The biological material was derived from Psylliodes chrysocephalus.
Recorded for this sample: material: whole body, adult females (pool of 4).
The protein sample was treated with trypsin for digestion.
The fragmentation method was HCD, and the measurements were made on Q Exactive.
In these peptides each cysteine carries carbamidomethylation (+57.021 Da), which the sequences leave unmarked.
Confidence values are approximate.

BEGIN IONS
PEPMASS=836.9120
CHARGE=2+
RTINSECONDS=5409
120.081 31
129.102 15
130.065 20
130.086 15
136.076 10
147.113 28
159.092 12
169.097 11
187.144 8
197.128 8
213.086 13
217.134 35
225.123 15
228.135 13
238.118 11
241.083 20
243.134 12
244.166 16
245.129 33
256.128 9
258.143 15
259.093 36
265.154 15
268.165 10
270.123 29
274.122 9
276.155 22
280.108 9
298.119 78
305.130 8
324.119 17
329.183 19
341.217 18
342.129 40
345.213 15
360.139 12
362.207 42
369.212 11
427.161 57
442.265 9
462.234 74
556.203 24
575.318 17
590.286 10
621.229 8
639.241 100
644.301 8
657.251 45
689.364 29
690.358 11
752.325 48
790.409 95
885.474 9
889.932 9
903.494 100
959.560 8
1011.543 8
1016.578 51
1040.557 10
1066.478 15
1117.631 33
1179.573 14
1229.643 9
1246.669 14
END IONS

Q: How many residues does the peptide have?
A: It contains 13 residues.

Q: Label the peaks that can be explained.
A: y1-H2O at 129.102 | y1-NH3 at 130.086 | y1 at 147.113 | Imm-W at 159.092 | internal NI at 228.135 | internal EE-H2O at 241.083 | y2-H2O at 258.143 | internal EE at 259.093 | a2 at 270.123 | y2 at 276.155 | b2-H2O at 280.108 | b2 at 298.119 | internal LTN at 329.183 | internal EET-H2O at 342.129 | internal EET at 360.139 | b3 at 427.161 | internal LLTN at 442.265 | y3 at 462.234 | b4 at 556.203 | y4 at 575.318 | b5-H2O at 639.241 | b5 at 657.251 | y5 at 689.364 | b6-H2O at 752.325 | y6 at 790.409 | y7 at 903.494 | y8 at 1016.578 | y9 at 1117.631 | y10-NH3 at 1229.643 | y10 at 1246.669

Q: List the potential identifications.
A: {"(-17.03)-QWEETLLTNIWEK": 0.99}

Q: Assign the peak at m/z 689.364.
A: m/z 689.364 is labelled y5, which refers to the last 5 residues (NIWEK), charge 1+.